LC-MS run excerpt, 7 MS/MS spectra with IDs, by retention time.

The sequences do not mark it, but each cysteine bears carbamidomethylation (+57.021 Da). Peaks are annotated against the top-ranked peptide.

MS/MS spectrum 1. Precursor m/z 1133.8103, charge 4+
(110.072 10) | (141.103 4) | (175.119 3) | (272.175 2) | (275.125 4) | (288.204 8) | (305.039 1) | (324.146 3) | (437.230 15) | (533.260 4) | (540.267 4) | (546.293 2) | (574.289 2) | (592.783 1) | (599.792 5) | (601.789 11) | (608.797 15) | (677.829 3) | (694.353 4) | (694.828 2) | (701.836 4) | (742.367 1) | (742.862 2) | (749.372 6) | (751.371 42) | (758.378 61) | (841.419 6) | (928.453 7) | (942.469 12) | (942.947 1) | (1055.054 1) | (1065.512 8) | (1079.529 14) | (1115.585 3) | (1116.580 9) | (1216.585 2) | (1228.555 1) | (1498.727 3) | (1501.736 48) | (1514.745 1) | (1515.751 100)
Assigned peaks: y11 = 1515.751, y11²⁺ = 758.378, internal IWH = 437.230, y9²⁺ = 608.797, y8 = 1079.529, y7 = 942.469, immonium H = 110.072, y2 = 288.204, y11-H2O²⁺ = 749.372, y6 = 841.419, y9-H2O²⁺ = 599.792, internal HH = 275.125, y10²⁺ = 701.836, y5 = 694.353, y8²⁺ = 540.267, y1 = 175.119, internal WH = 324.146, y11-NH3 = 1498.727, y9 = 1216.585, internal IWHH = 574.289
Shortlist:
1. (+42.01)-SKRGMLTLKYPMEHGIITNWDDMEKIWHHTFYNELR	90%

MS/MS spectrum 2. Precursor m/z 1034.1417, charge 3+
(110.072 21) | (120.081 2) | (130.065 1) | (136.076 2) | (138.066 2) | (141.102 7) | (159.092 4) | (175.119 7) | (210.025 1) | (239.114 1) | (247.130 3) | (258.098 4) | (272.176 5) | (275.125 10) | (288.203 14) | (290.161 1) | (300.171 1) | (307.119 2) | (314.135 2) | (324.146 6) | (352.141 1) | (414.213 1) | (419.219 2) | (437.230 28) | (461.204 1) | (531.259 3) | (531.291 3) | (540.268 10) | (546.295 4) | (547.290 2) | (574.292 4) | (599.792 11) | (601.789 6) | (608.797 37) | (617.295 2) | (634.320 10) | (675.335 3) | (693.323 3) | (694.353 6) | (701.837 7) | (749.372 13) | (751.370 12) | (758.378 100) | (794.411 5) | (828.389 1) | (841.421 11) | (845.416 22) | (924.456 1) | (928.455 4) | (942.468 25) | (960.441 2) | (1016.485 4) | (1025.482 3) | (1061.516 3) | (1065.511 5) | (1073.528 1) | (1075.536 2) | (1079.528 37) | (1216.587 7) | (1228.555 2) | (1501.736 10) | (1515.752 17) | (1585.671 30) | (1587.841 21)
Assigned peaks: y11²⁺ = 758.378, y8 = 1079.528, y9²⁺ = 608.797, internal IWH = 437.230, y7 = 942.468, immonium H = 110.072, y11 = 1515.752, y2 = 288.203, y11-H2O²⁺ = 749.372, y9-H2O²⁺ = 599.792, y6 = 841.421, internal HH = 275.125, y8²⁺ = 540.268, y10²⁺ = 701.837, y9 = 1216.587, y1 = 175.119, y5 = 694.353, internal WH = 324.146, internal IW-CO = 272.176, internal IWHH = 574.292, immonium W = 159.092, y8-H2O = 1061.516, y8-H2O²⁺ = 531.259, y4 = 531.291, y10-NH3²⁺ = 693.323, internal HH-CO = 247.130, immonium F = 120.081, immonium Y = 136.076, a2 = 239.114, y7-H2O = 924.456, internal IW = 300.171, internal WHH = 461.204
Shortlist:
1. EHGIITNWDDM(+15.99)EKIWHHTFYNELR	90%

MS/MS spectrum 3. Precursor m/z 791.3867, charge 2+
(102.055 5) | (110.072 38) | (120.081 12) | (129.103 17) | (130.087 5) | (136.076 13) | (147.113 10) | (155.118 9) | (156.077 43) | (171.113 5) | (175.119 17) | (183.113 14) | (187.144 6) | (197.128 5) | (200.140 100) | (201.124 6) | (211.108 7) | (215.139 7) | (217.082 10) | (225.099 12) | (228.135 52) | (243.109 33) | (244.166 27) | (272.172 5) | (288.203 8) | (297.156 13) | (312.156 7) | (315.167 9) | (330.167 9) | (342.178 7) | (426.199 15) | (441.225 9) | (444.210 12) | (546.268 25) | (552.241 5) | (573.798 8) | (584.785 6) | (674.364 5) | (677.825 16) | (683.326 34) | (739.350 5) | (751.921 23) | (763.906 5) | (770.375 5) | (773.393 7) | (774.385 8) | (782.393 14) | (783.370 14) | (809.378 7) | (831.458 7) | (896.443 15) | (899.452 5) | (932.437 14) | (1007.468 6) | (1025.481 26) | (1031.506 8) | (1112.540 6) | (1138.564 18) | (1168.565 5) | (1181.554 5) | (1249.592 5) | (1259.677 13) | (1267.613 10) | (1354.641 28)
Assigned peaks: a2 = 200.140, b2 = 228.135, y1 = 156.077, immonium H = 110.072, y6 = 683.326, y2 = 243.109, y12 = 1354.641, y9 = 1025.481, y5 = 546.268, y10 = 1138.564, y12²⁺ = 677.825, b4-H2O = 426.199, y8 = 896.443, y7 = 782.393, internal LS-H2O = 183.113, b3-H2O = 297.156, b4 = 444.210, immonium F = 120.081, y2-H2O = 225.099, y11 = 1267.613, internal SE = 217.082, internal VHGF = 441.225, b3 = 315.167, internal LSE = 330.167, internal LSE-H2O = 312.156, y3 = 342.178, b2-NH3 = 211.108, y9-H2O = 1007.468, internal LS = 201.124, y11-H2O = 1249.592, b8 = 899.452, immonium E = 102.055
Shortlist:
1. NLSEIENVHGFVSH	99%

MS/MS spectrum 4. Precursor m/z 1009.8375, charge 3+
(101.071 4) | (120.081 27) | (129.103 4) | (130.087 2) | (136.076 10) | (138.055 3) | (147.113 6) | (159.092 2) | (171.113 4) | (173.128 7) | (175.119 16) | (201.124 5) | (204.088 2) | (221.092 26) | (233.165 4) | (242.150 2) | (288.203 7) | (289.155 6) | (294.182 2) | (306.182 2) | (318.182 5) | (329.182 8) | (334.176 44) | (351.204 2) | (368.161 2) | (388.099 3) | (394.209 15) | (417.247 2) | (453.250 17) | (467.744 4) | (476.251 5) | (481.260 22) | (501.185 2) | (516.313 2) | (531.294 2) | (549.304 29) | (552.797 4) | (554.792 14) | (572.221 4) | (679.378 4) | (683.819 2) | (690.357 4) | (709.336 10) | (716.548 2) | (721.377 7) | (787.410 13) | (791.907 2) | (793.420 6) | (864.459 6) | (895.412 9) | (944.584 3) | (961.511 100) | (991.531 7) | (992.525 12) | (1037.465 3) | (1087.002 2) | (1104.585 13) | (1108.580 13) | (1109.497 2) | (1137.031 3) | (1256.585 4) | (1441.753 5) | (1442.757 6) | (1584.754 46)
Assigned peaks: y8 = 961.511, internal YGL = 334.176, immonium F = 120.081, internal YG = 221.092, y8²⁺ = 481.260, y1 = 175.119, y9²⁺ = 554.792, y9 = 1108.580, immonium Y = 136.076, b15-NH3²⁺ = 895.412, y2 = 288.203, y12²⁺ = 721.377, y7 = 864.459, y12 isotope = 1442.757, y6 = 793.420, y12 = 1441.753, internal GLF = 318.182, a2 = 201.124, y5 = 679.378, internal GL = 171.113, y4 = 516.313, immonium W = 159.092, y3 = 417.247
Shortlist:
1. IDDGWWRGVCKGRYGLFPANYVELR	90%

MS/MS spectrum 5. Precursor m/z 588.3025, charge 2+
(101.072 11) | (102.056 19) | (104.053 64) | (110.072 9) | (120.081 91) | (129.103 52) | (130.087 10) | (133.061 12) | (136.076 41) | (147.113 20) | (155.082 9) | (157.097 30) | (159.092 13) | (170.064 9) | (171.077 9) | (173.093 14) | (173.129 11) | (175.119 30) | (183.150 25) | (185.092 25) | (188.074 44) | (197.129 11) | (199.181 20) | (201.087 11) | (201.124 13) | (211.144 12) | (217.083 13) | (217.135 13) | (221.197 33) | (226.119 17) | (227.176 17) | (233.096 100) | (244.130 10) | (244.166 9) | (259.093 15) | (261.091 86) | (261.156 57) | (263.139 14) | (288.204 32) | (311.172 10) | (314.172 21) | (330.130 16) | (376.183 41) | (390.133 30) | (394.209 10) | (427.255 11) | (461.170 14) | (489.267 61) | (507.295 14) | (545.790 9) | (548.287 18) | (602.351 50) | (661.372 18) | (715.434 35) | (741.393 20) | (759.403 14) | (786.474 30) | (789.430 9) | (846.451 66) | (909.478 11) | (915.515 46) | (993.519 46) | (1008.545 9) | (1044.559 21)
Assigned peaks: a2 = 233.096, b2 = 261.091, immonium M = 104.053, y4 = 489.267, y2 = 261.156, y1-H2O = 129.103, y5 = 602.351, y8 = 915.515, y3 = 376.183, y6 = 715.434, y7 = 786.474, b3 = 390.133, internal EAL = 314.172, y9 = 1044.559, internal LI-CO = 199.181, y1 = 147.113, immonium E = 102.056, internal LI = 227.176, internal EEA = 330.130, internal EE = 259.093, b4 = 461.170, internal EA-CO = 173.093, internal EA = 201.087, internal EALI = 427.255, y1-NH3 = 130.087, y2-NH3 = 244.130
Shortlist:
1. MEEALILDNK	99%

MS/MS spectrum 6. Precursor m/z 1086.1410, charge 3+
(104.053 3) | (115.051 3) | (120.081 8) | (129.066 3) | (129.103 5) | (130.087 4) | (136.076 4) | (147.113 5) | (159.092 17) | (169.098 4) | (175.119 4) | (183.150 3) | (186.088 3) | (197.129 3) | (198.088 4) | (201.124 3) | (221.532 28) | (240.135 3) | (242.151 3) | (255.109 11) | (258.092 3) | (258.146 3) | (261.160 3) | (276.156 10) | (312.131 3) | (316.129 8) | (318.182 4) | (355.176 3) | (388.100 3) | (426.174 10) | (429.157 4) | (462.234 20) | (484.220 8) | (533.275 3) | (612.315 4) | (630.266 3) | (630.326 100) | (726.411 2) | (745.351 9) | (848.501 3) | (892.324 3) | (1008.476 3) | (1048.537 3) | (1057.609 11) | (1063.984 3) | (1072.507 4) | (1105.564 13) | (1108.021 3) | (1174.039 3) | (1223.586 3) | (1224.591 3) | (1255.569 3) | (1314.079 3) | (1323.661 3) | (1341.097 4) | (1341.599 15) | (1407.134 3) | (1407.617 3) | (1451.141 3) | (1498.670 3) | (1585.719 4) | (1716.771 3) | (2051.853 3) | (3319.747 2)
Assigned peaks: y5 = 630.326, y3 = 462.234, immonium W = 159.092, y22²⁺ isotope = 1341.599, y2 = 276.156, b7-H2O = 426.174, y6 = 745.351, internal PAWE = 484.220, internal WE = 316.129, y1 = 147.113, y1-H2O = 129.103, y22²⁺ = 1341.097, internal PA = 169.098, y5-H2O = 612.315, y1-NH3 = 130.087, y17²⁺ = 1072.507, immonium Y = 136.076, y18²⁺ = 1108.021, b2 = 129.066, y2-H2O = 258.146, b3 = 186.088, y16²⁺ = 1008.476, internal PAW = 355.176, y17-NH3²⁺ = 1063.984, b11-H2O = 892.324, internal GG = 115.051, immonium M = 104.053, y4 = 533.275
Shortlist:
1. GAGGGGSMGDYMAQEDDWDRDLLLDPAWEK at M+1	90%

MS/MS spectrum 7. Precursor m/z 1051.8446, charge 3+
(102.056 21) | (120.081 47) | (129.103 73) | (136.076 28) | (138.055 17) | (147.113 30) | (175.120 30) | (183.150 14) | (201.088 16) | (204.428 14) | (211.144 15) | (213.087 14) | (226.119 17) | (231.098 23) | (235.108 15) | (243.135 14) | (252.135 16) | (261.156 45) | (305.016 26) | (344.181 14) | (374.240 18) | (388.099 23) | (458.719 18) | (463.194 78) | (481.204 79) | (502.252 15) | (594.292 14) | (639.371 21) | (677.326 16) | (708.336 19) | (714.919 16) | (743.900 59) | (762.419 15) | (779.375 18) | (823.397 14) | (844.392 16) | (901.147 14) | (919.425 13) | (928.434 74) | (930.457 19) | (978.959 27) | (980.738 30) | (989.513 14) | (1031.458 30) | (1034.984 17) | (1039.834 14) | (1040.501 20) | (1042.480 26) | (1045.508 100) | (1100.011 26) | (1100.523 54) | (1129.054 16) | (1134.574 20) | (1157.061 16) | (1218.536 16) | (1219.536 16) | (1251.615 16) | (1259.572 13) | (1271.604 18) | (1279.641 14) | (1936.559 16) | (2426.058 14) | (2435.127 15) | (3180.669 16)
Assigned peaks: prec-H2O³⁺ = 1045.508, b5-NH3 = 481.204, y17²⁺ = 928.434, y1 = 175.120, y9 = 1031.458, y18²⁺ = 978.959, immonium E = 102.056, y6 = 708.336, y23²⁺ = 1271.604, y7 = 779.375, y8²⁺ = 458.719, b2 = 226.119, y15²⁺ = 844.392, b8-H2O = 823.397, b6-NH3 = 594.292, internal LTE = 344.181, y17-H2O²⁺ = 919.425, y11 = 1259.572
Shortlist:
1. QPGNTLTEILETPATAQQEVDHATDMVSR at M+1	90%

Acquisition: The analysed material came from Homo sapiens. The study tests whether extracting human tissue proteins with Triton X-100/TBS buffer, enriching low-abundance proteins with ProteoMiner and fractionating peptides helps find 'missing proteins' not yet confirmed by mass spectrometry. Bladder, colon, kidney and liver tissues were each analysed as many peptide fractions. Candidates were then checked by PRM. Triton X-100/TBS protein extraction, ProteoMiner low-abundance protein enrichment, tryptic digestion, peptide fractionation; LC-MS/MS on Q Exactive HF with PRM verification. Recorded for this sample: material: kidney tissue; method: LC-MS/MS, Q Exactive HF. Fragmentation type: HCD.